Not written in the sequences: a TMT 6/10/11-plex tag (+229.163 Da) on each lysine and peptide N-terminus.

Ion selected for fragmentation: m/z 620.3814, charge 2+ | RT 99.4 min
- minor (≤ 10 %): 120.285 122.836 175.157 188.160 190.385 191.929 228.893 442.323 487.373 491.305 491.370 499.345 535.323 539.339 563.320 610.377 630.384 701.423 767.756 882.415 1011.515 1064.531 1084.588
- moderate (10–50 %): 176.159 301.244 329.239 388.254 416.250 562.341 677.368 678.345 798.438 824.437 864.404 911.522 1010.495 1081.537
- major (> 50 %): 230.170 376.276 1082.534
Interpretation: VLGMAYK
Conf.: very strong
Other candidates: none found
Mods: only the fixed ones
Calculated mass: 1238.7463 Da
Error: +1.6 ppm
Explained intensity: 38%
Neutral mass: 1238.748 Da
Order taken from the database: none
Assignments:
376.276: y1
539.339: y2
610.377: y3
798.438: y5
911.522: y6
329.239: b1
442.323: b2
499.345: b3
630.384: b4
701.423: b5
301.244: a1
230.170: cleaved tag

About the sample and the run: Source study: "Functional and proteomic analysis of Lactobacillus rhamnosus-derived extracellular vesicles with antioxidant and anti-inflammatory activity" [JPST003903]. The specimen is from Lacticaseibacillus rhamnosus. Conditions of this sample: strain: BS-Pro-8 (KCTC 15876BP); material: bacterial vesicles (extracellular vesicles and cell-derived vesicles, pooled); method: TMT 6-plex, nano-LC C18, Orbitrap Exploris 480; tmt channels: extracellular vesicles and cell-derived vesicles. For digestion, trypsin was used. The spectra were recorded with HCD fragmentation.